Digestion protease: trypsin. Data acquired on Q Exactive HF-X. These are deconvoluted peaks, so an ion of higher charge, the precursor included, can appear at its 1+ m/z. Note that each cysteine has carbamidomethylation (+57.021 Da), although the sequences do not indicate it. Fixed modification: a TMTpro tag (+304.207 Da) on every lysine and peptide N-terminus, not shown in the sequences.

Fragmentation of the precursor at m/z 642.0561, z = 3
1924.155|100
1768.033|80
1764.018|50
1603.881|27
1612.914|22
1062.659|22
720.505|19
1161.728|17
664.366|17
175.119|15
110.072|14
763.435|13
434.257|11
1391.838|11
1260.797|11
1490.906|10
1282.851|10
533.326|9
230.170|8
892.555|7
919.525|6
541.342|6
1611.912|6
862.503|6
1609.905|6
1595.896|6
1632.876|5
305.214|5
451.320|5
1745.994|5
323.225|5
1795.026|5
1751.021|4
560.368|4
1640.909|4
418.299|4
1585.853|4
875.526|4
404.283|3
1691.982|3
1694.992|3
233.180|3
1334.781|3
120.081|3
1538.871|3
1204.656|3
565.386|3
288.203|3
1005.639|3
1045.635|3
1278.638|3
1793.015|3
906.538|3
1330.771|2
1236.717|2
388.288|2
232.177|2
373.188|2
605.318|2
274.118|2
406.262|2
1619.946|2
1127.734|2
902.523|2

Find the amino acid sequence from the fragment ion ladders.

Precursor record: m/z 642.0561 | charge 3+ | neutral mass 1923.146 Da.

y fragments, read from the C-terminus, starting with one water and one proton (19.018):
y1 175.119: +156.101 = R
y2 288.203: +113.084 = L/I
y3 720.505: +432.302 = K(+304.21)
y5 892.555: +172.050 = tentatively D + G, order unknown
y6 1005.639: +113.084 = L/I
y7 1062.659: +57.020 = G
y8 1161.728: +99.069 = V
y9 1260.797: +99.069 = V
y10 1391.838: +131.041 = M
y11 1490.906: +99.068 = V
From the final y ion to the full peptide (MH+): 433.25 = E with the terminal +304.21

From a start of one proton (1.007), the b ions read from the N-terminal end:
b1 434.257: +433.250 = E with the terminal +304.21
b2 533.326: +99.069 = V
b3 664.366: +131.040 = M
b4 763.435: +99.069 = V
b5 862.503: +99.068 = V
b6 919.525: +57.022 = G
b(n) 1204.656: +285.131 = tentatively E + R, or V + W, order unknown
Going from the last b ion to the whole peptide (MH+ minus water): 701.49 = residues not identified by this step

Partial sequence: EVMVVGL[gap 172.050]KLR. L is written for L/I.

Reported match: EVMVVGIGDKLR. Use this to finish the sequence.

The gap of 172.050 is GD, calculated 172.048.
Total: 1923.147 Da calculated, 1923.146 Da from the precursor.

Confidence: 99%
Ion assignments: y1+ = 175.119, y2+ = 288.203, tag ion = 305.214, a1+ = 406.262, b1+ = 434.257, b2+ = 533.326, b3+ = 664.366, y3+ = 720.505, b4+ = 763.435, b5+ = 862.503, b11++ = 875.526, y5+ = 892.555, b6+ = 919.525, y6+ = 1005.639, y7-NH3+ = 1045.635, y7+ = 1062.659, y8+ = 1161.728, b9+ = 1204.656, y9+ = 1260.797, y10+ = 1391.838, y11+ = 1490.906, b10-NH3+ = 1619.946, precursor+ = 1924.155